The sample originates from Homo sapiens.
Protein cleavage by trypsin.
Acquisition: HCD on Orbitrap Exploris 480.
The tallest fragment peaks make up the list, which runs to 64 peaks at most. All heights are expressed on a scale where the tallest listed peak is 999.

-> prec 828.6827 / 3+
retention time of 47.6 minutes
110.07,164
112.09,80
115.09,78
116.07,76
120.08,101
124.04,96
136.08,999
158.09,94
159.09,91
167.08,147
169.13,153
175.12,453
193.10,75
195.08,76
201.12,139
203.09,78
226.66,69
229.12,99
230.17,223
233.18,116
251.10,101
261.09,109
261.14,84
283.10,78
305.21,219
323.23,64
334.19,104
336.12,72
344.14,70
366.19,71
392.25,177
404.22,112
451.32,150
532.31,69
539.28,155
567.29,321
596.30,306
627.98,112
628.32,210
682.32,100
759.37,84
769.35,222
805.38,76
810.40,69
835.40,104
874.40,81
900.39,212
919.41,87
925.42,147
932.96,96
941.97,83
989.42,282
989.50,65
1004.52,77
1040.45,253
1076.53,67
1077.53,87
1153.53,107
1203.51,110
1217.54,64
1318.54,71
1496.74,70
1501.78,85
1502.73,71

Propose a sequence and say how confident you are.
[TMTpro]-SM[Oxidation]GYDDLDYGM[Oxidation]MSDYGTAR (very likely, 95%)

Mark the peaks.
- imm(R-17), 112.09
- imm(Y), 136.08
- y1-17, 158.09
- y1, 175.12
- int. DL-28, 201.12
- int. DL, 229.12
- whole tag, 305.21
- int. GYD, 336.12
- int. DDL, 344.14
- b1, 392.25
- y4, 404.22
- b3-64, 532.31
- b2, 539.28
- y5, 567.29
- b3, 596.30
- y6, 682.32
- b4, 759.37
- y7, 769.35
- b5-64, 810.40
- b5, 874.40
- y8, 900.39
- b6-64, 925.42
- b6, 989.42
- y10-64, 1040.45
- b8-64, 1153.53
- y11-64, 1203.51
- b8, 1217.54
- y12-64, 1318.54

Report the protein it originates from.
Catenin delta-1 (CTNND1, O60716), residues 288 to 306.